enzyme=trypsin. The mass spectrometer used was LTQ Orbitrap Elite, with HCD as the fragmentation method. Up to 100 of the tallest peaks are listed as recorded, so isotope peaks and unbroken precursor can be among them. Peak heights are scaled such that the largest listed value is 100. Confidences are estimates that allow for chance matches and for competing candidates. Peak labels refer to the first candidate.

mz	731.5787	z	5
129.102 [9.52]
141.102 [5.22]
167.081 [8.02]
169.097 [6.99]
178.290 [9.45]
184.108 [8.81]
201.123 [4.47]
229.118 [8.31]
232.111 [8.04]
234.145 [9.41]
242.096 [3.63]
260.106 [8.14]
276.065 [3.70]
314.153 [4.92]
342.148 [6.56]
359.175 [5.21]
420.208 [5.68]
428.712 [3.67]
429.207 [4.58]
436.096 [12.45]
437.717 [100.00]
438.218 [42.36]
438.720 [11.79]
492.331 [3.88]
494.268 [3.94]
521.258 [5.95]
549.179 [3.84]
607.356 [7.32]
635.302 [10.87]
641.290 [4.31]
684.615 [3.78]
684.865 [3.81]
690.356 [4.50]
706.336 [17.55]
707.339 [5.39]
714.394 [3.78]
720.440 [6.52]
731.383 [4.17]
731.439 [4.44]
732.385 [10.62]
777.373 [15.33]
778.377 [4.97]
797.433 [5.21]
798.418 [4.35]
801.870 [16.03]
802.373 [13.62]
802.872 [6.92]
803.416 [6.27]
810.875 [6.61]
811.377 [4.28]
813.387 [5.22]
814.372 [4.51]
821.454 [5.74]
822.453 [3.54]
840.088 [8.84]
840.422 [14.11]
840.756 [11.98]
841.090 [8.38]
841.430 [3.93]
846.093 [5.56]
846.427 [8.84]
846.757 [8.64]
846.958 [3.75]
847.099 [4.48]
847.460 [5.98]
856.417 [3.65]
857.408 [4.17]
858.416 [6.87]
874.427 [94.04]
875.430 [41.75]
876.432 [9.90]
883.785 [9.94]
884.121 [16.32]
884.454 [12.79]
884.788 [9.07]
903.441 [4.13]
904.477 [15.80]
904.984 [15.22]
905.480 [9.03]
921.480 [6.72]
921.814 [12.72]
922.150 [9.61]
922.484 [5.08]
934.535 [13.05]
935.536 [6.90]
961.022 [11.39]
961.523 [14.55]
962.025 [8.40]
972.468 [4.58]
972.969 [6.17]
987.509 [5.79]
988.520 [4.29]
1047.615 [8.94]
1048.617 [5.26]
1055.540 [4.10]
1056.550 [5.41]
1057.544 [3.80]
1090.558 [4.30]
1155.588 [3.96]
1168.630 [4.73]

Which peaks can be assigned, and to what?
y(1)-H2O at 129.102 | internal PA-CO at 141.102 | internal PA at 169.097 | internal VE-CO at 201.123 | internal VE at 229.118 | a(2) at 232.111 | y(2) at 234.145 | b(2)-H2O at 242.096 | b(2) at 260.106 | internal C[Carbamidomethyl]D at 276.065 | b(3)-NH3 at 342.148 | b(3) at 359.175 | y(4) at 420.208 | y(9)-H2O²⁺ at 428.712 | y(9)-NH3²⁺ at 429.207 | internal C[Carbamidomethyl]C[Carbamidomethyl]D at 436.096 | y(9)²⁺ at 437.717 | y(9)²⁺ M+1 at 438.218 | y(9)²⁺ M+2 at 438.720 | internal KHLI at 492.331 | internal LDKH at 494.268 | y(5) at 521.258 | internal IC[Carbamidomethyl]C[Carbamidomethyl]D at 549.179 | y(6) at 635.302 | y(7) at 706.336 | y(7) M+1 at 707.339 | y(8) at 777.373 | y(8) M+1 at 778.377 | y(15)²⁺ at 797.433 | b(13)-H2O²⁺ at 801.870 | b(13)-H2O²⁺ M+1 at 802.373 | b(13)-H2O²⁺ M+2 at 802.872 | b(13)²⁺ at 810.875 | b(13)²⁺ M+1 at 811.377 | b(7)-H2O at 813.387 | b(7)-NH3 at 814.372 | y(9)-H2O at 856.417 | b(14)-H2O²⁺ at 858.416 | y(9) at 874.427 | y(9) M+1 at 875.430 | y(9) M+2 at 876.432 | y(17)²⁺ at 904.477 | y(17)²⁺ M+1 at 904.984 | y(17)²⁺ M+2 at 905.480 | y(18)²⁺ at 961.022 | y(18)²⁺ M+1 at 961.523 | y(18)²⁺ M+2 at 962.025 | b(16)-H2O²⁺ at 972.468 | b(16)-H2O²⁺ M+1 at 972.969 | y(10) at 987.509 | y(10) M+1 at 988.520 | b(9)-NH3 at 1055.540 | b(9)-NH3 M+1 at 1056.550 | b(9)-NH3 M+2 at 1057.544 | b(10)-NH3 at 1168.630

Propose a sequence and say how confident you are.
QMVETELKLIC[Carbamidomethyl]C[Carbamidomethyl]DILDVLDKHLIPAANTGESK (99%)

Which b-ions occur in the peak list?
b2, b3 and b13.

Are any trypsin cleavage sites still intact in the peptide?
2 found, after K8 and K20.